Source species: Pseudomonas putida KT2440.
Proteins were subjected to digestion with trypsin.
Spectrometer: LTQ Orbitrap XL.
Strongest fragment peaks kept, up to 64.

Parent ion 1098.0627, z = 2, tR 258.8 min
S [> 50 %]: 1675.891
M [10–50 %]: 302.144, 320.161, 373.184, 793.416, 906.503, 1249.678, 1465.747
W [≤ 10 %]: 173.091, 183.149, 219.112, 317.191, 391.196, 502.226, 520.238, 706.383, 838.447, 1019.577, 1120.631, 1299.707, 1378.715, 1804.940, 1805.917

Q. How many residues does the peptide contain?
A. The peptide is 20 residues long.

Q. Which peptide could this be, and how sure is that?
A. {"AFTAEPISEETLLSFLEAAR": "near certain, 99%"}

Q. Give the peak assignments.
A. 173.091 TA internal, 219.112 b2, 302.144 b3-H2O, 317.191 y3, 320.161 b3, 373.184 b4-H2O, 391.196 b4, 502.226 b5-H2O, 520.238 b5, 706.383 y6, 793.416 y7, 838.447 y15(2+), 906.503 y8, 1019.577 y9, 1120.631 y10, 1249.678 y11, 1378.715 y12, 1465.747 y13, 1675.891 y15, 1804.940 y16

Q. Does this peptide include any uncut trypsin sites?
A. Zero missed sites.

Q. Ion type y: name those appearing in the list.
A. y3, y6, y7, y8, y9, y10, y11, y12, y13, y15 and y16.